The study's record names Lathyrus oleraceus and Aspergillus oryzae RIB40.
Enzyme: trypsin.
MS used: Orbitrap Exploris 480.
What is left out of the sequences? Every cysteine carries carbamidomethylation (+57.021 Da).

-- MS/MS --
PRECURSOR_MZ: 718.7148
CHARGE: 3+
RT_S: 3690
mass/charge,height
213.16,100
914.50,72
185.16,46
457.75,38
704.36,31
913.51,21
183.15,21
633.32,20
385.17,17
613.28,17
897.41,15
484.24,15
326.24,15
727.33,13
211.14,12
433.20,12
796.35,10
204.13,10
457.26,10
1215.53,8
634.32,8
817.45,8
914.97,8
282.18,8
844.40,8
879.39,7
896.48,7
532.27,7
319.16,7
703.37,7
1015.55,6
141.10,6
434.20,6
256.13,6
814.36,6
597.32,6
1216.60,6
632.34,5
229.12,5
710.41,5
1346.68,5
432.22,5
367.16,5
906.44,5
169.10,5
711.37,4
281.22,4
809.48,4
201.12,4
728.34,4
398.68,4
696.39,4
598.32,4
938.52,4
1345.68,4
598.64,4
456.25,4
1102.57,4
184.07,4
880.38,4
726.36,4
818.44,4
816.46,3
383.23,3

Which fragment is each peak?
- 204.13: y2 +GK
- 319.16: y3 +N[Deamidated]
- 433.20: y4 +N
- 532.27: y5 +V
- 633.32: y6 +T
- 704.36: y7 +A
- 817.45: y8 +L
- 914.50: y9 +P
- 457.75: y9^2
- 1015.55: y10 +T
- 1102.57: y11 +S
- 213.16: b2 +VL
- 326.24: b3 +I
- 710.41: b7
- 809.48: b8 +V
- 938.52: b9 +E
- 896.48: y9-H2O
- 906.44: y18-NH3^2
- 185.16: a2
- 141.10: internal PA-CO
- 169.10: internal PA
- 183.15: internal IP-CO
- 201.12: internal TV
- 211.14: internal IP
- 229.12: internal EV
- 256.13: internal PAS
- 282.18: internal IPA
- 385.17: internal PASE
- 484.24: internal PASEV
- 613.28: internal PASEVE

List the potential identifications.
VLIPASEVENSTPLATVNN[Deamidated]GK
Conf.: 98%
Runners-up: none